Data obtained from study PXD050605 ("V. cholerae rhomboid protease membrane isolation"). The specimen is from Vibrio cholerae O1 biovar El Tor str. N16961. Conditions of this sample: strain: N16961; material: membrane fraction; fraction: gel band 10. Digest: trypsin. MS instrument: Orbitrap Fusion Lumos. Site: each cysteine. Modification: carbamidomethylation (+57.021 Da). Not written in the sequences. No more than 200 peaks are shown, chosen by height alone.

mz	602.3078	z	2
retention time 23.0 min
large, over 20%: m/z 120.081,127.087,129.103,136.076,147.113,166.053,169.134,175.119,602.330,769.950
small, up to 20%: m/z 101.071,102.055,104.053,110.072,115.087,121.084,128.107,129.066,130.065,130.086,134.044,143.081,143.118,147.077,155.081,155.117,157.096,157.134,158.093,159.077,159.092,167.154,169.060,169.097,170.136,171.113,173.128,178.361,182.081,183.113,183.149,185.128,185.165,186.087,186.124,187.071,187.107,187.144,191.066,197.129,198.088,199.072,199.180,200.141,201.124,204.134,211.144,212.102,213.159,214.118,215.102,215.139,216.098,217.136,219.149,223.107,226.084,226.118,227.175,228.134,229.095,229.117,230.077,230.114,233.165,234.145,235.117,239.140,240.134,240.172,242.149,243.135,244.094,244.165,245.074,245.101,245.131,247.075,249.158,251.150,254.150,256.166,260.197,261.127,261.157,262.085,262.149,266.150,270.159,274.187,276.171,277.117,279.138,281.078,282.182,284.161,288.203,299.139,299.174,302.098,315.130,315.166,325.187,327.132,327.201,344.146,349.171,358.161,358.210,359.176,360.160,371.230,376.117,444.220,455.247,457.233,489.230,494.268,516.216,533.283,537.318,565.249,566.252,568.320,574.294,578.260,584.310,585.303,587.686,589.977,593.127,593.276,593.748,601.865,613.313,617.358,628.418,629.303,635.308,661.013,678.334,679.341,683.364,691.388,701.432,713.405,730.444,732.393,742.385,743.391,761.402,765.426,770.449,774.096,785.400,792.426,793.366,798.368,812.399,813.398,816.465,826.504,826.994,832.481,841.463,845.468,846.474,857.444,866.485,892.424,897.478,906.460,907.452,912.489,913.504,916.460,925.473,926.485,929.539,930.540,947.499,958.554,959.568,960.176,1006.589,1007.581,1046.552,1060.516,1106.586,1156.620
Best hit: VFAHLDELLM[Oxidation] (90%)
Modifications: oxidation on M10
Explained intensity: 13%
From protein: CheC-like protein domain-containing protein (VC_1083, Q9KT22)
Position in protein: 185-194
Organism: Vibrio cholerae
Measured neutral mass: 1202.601 Da
Order not shown by the fragments: V1-H4
Peak identities: y1 at 166.053; y2 at 279.138; b4 at 455.247; b5 at 568.320; b6 at 683.364; b7 at 812.399; b8 at 925.473; y2-CH4SO at 215.139; y2-H2O at 261.127; b8-H2O at 907.452; a2 at 219.149; a8 at 897.478; imm(E) at 102.055; imm(M) at 104.053; imm(H) at 110.072; imm(F) at 120.081; imm(F) M+1 at 121.084; b7 M+1 at 813.398